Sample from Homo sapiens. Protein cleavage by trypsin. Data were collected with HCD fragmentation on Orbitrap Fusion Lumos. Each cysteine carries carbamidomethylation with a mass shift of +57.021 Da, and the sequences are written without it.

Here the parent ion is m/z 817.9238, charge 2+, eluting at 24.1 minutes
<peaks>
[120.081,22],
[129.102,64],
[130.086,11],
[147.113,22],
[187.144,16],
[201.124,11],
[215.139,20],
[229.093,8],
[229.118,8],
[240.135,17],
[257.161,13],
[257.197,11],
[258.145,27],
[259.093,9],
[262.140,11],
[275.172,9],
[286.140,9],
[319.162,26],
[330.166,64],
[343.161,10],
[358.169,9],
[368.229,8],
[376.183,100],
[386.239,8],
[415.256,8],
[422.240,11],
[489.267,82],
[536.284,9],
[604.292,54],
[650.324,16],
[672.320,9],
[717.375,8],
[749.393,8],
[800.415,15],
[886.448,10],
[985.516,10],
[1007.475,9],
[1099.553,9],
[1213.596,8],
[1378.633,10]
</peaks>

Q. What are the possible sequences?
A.
#1 KKELEEEVNNFQK (0.99)

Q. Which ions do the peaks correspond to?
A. 147.113 y1; 275.172 y2; 422.240 y3; 536.284 y4; 650.324 y5; 749.393 y6; 1007.475 y8; 1378.633 y11; 257.197 b2; 386.239 b3; 886.448 b7; 985.516 b8; 1099.553 b9; 1213.596 b10; 129.102 y1-H2O; 130.086 y1-NH3; 257.161 y2-H2O; 258.145 y2-NH3; 368.229 b3-H2O; 672.320 b11-NH3++; 343.161 int(EVN); 120.081 immonium F

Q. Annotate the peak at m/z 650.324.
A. m/z 650.324 = y5; the last 5 residues (NNFQK), charge 1+.